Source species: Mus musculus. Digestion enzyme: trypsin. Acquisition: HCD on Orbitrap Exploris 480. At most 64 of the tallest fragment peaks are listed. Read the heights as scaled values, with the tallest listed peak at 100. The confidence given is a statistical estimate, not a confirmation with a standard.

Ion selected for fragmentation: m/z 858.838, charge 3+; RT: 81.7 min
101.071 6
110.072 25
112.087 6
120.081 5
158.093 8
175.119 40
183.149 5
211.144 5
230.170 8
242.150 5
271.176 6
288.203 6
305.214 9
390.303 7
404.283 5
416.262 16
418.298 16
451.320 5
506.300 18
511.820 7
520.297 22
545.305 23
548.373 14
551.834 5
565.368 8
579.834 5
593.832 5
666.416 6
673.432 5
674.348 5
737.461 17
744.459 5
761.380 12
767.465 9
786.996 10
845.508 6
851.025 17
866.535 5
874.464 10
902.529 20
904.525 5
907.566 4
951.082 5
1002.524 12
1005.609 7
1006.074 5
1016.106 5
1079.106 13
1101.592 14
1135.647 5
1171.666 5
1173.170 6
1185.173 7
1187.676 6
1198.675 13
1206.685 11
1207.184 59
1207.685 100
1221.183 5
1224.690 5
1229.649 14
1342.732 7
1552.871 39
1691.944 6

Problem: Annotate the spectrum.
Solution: 101.07 = Q immonium, 112.09 = R-NH3 immonium, 120.08 = F immonium, 158.09 = y1-NH3, 175.12 = y1, 183.15 = internal PL-CO, 211.14 = internal PL, 242.15 = internal IQ, 271.18 = y2-NH3, 288.20 = y2, 305.21 = intact tag, 390.30 = a1, 416.26 = y3, 418.30 = b1, 511.82 = b6^2, 545.31 = y4, 551.83 = b7-NH3^2, 565.37 = b2, 666.42 = b3, 673.43 = b9^2, 674.35 = y5, 737.46 = b10^2, 761.38 = y6, 767.47 = b4, 787.00 = b11^2, 851.03 = b12^2, 866.54 = b5, 874.46 = y7, 904.53 = y15^2, 907.57 = b13^2, 951.08 = b14^2, 1002.52 = y8, 1005.61 = b6-NH3, 1079.11 = y18^2, 1101.59 = y9, 1135.65 = b17-NH3^2, 1229.65 = y10, 1342.73 = y11, 1552.87 = y13, 1691.94 = y14-NH3

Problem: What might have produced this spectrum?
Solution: (+304.21)-LFTTVRPLIQVQLSEEQIR 99%

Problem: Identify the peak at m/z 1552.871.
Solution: The identity of the m/z 1552.871 peak is y13: the last 13 residues (PLIQVQLSEEQIR), charge 1+.